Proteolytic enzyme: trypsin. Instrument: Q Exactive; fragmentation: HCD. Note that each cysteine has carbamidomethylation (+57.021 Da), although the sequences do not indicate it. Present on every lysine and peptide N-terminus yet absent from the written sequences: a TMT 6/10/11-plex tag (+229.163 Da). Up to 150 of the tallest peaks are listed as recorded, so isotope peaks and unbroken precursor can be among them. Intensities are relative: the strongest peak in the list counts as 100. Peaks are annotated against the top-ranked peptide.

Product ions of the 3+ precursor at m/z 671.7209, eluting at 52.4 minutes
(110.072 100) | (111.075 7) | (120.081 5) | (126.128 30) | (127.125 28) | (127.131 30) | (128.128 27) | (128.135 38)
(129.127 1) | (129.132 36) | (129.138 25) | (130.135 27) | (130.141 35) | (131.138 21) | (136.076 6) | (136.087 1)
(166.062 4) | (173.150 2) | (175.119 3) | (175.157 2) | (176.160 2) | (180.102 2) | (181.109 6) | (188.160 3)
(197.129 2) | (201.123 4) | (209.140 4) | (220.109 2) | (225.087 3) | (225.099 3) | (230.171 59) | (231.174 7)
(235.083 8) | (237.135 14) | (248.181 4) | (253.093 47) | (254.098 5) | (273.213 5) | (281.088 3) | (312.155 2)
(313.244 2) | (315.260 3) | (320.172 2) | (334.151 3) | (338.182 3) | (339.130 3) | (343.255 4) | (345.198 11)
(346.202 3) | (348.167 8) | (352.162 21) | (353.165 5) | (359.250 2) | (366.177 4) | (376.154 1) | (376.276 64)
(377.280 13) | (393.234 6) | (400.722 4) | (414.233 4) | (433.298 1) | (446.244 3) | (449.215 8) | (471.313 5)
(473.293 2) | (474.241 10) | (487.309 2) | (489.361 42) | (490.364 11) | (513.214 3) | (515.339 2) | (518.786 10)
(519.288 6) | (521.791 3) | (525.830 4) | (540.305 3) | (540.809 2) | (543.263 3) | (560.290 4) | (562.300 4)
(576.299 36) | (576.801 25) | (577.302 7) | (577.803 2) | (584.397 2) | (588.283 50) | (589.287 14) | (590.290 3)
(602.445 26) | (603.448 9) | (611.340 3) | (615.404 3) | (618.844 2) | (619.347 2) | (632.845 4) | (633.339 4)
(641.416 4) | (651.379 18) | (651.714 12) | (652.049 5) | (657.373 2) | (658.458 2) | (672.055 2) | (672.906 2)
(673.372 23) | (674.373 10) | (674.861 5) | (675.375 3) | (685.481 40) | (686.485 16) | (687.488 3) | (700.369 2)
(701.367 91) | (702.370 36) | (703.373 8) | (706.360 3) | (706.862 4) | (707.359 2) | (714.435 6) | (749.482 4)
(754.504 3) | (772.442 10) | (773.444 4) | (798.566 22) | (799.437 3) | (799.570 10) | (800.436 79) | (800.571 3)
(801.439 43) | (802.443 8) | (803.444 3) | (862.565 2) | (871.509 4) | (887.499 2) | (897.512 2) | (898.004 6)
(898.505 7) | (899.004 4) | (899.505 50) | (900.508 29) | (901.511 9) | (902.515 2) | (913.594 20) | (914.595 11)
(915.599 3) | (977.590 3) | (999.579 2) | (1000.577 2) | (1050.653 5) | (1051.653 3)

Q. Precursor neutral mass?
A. A neutral mass of 2012.141 Da follows from (m/z − 1.00728) × 3.

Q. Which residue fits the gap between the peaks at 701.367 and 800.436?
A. The separation is 99.069, consistent with valine (V) at residue mass 99.068.

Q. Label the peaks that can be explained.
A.
110.072 → imm(H)
701.367 → b4
800.436 → b5
376.276 → y1
230.171 → cleaved tag
588.283 → b3
899.505 → b6
253.093 → HD internal
801.439 → b5 isotope
489.361 → y2
685.481 → y4-64
128.135 → tag reporter
702.370 → b4 isotope
129.132 → tag reporter
576.299 → b8(2+)
130.141 → tag reporter
127.131 → tag reporter
126.128 → tag reporter
900.508 → b6 isotope
127.125 → tag reporter
128.128 → tag reporter
130.135 → tag reporter
602.445 → y3
576.801 → b8(2+) isotope
129.138 → tag reporter
673.372 → a4
798.566 → y5-64
131.138 → tag reporter
352.162 → VHD internal
913.594 → y6-64
686.485 → y4-64 isotope
589.287 → b3 isotope
237.135 → VH internal
377.280 → y1 isotope
490.364 → y2 isotope
345.198 → b1
914.595 → y6-64 isotope
799.570 → y5-64 isotope
674.373 → a4 isotope
772.442 → a5
518.786 → b7(2+)
474.241 → b2
901.511 → b6 2nd isotope
603.448 → y3 isotope
802.443 → b5 2nd isotope
703.373 → b4 2nd isotope
111.075 → imm(H) isotope
577.302 → b8(2+) 2nd isotope
231.174 → cleaved tag isotope
519.288 → b7(2+) isotope
254.098 → HD internal isotope
1050.653 → y7-64
353.165 → VHD internal isotope
871.509 → a6
560.290 → a3
366.177 → HDI internal
773.444 → a5 isotope
209.140 → VH-28 internal
632.845 → b9(2+)
706.862 → b10(2+) isotope
749.482 → y4
687.488 → y4-64 2nd isotope
675.375 → a4 2nd isotope
915.599 → y6-64 2nd isotope
706.360 → b10(2+)
346.202 → b1 isotope
446.244 → a2
803.444 → b5 3rd isotope
513.214 → HDIM[+15.9949] internal
1051.653 → y7-64 isotope
225.099 → HD-28 internal
977.590 → y6
590.290 → b3 2nd isotope
800.571 → y5-64 2nd isotope
577.803 → b8(2+) 3rd isotope
862.565 → y5
359.250 → y1-17
902.515 → b6 3rd isotope
707.359 → b10(2+) 2nd isotope
129.127 → tag reporter
376.154 → DIM[+15.9949] internal

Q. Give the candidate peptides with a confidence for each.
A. DENLVVHDIM[+15.9949]LLK 0.99